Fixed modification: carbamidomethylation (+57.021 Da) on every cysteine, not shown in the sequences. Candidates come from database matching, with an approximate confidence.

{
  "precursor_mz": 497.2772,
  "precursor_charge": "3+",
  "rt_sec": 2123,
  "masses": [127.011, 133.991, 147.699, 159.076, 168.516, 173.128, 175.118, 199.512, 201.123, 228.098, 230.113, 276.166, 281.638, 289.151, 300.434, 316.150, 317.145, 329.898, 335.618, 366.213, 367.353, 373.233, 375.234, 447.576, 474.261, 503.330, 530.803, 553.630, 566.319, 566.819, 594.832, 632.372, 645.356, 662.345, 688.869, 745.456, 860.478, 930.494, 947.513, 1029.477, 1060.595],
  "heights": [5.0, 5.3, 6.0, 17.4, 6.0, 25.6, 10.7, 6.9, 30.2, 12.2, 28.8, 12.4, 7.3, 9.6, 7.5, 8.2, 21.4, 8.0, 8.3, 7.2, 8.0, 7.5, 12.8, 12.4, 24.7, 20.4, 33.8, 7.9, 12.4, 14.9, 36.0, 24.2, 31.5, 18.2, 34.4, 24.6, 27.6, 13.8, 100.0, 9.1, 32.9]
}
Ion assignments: 175.118 (y1) | 276.166 (y2) | 375.234 (y3) | 503.330 (y4) | 632.372 (y5) | 745.456 (y6) | 373.233 (y6²⁺) | 860.478 (y7) | 947.513 (y8) | 474.261 (y8²⁺) | 1060.595 (y9) | 530.803 (y9²⁺) | 566.319 (y10²⁺) | 594.832 (y11²⁺) | 645.356 (y12²⁺) | 688.869 (y13²⁺) | 201.123 (b2) | 930.494 (y8-NH3) | 173.128 (a2) | 159.076 (TG internal) | 230.113 (TGA internal) | 316.150 (LSD internal) | 317.145 (STGA internal) | 566.819 (y10²⁺+i)
Interpretation: ISTGALSDLEKVTR
Estimated confidence: almost certain
Modified residues: none
Monoisotopic mass: 1488.8148 Da
Mass error: -3.4 ppm
Backbone bonds with an ion: 13 of 13
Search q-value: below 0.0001
Protein match: ATP-dependent zinc metalloprotease FtsH (ftsH, A5FGN4)
Position in protein: 523-536

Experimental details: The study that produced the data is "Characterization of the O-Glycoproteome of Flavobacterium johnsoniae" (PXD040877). Origin (species): Flavobacterium johnsoniae UW101. Recorded for this sample: strain: UW101; extract: SDS-PAGE gel bands, trypsin digest. The protein sample was treated with trypsin for digestion. Instrument used: Orbitrap Fusion Lumos.